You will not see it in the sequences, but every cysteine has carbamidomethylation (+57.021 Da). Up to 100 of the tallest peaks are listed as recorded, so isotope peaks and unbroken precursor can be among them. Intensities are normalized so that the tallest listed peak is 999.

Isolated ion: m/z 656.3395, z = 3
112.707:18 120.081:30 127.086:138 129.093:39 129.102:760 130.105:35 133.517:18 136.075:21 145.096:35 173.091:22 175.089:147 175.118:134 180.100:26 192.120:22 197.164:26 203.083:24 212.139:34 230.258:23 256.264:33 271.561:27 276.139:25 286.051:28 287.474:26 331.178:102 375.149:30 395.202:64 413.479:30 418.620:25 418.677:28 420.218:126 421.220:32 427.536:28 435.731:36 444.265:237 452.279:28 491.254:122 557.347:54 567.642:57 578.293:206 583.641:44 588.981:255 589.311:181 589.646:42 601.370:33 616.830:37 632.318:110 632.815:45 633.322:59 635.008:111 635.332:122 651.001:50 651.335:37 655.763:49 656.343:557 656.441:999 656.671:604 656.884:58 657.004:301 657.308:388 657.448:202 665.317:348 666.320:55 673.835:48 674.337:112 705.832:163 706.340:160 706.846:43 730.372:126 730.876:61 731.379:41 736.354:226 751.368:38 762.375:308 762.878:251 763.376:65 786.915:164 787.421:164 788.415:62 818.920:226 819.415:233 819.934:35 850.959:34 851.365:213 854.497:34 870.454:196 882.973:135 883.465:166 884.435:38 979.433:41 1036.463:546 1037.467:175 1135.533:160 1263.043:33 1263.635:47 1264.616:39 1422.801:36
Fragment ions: y1 = 175.12, y4 = 420.22, y5 = 491.25, y6 = 578.29, y7 = 665.32, y8 = 736.35, y10 = 979.43, y11 = 1036.46, y12 = 1135.53, y13 = 1263.64, y13 2+ = 632.32, y14 2+ = 705.83, y15 2+ = 762.38, y16 2+ = 818.92, y17 2+ = 882.97, y17 3+ = 588.98, b2 = 203.08, b3 = 331.18, b4 = 444.27, b5 = 557.35, y14-CH4SO 2+ = 673.84, y16-CH4SO 2+ = 786.92, y17-CH4SO 2+ = 850.96, b14-NH3 2+ = 730.37, a2 = 175.09, precursor-CH4SO 3+ = 635.01, y4 13C = 421.22, y17 3+ 13C = 589.31, y17 3+ 13C2 = 589.65, y13 2+ 13C = 632.82, y13 2+ 13C2 = 633.32, y7 13C = 666.32, y14 2+ 13C = 706.34, y14 2+ 13C2 = 706.85, b14-NH3 2+ 13C = 730.88, b14-NH3 2+ 13C2 = 731.38, y15 2+ 13C = 762.88, y15 2+ 13C2 = 763.38, y16-CH4SO 2+ 13C = 787.42, y16 2+ 13C = 819.42, y11 13C = 1037.47
Hits: {"AMKILM[Oxidation]KVGQDASSAGSTR": "99%"}
Modifications: oxidation on M6
Monoisotopic mass: 1965.9976 Da
Mass error: -0.5 ppm
Explained intensity: 48%
Measured neutral mass: 1965.997 Da

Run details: The sample was taken from Homo sapiens. Peptides were produced with trypsin as the protease. The method of fragmentation was HCD.